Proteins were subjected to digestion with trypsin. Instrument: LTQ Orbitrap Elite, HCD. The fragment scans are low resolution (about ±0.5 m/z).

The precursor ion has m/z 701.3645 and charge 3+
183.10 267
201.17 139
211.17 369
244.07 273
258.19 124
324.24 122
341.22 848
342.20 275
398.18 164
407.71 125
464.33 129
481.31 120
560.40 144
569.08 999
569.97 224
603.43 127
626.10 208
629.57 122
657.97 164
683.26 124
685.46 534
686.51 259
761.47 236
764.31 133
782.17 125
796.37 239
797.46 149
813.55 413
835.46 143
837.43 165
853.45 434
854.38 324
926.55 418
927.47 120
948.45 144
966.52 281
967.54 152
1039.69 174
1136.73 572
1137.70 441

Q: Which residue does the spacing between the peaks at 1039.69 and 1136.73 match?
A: Gap 97.04: proline (P), residue mass 97.05.

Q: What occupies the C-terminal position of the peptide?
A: Lysine, symbol K.

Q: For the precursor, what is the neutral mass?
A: The value is 2101.072 Da, the product of (m/z − 1.00728) and 3.

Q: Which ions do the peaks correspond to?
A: 341.22 -> y3, 685.46 -> y7, 813.55 -> y8, 926.55 -> y9, 1039.69 -> y10, 1136.73 -> y11, 569.08 -> y11 2+, 258.19 -> b2, 853.45 -> b7, 966.52 -> b8, 324.24 -> y3-NH3, 481.31 -> y5-H2O, 796.37 -> y8-NH3, 764.31 -> b6-H2O, 835.46 -> b7-H2O, 948.45 -> b8-H2O, 686.51 -> y7 iso1, 797.46 -> y8-NH3 iso1, 927.47 -> y9 iso1, 967.54 -> b8 iso1, 1137.70 -> y11 iso1

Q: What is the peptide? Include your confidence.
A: QEFVDYALPLIQGESAPPK
Reliability: 99%
Could also be: n/a

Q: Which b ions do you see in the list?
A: b2, b7 and b8.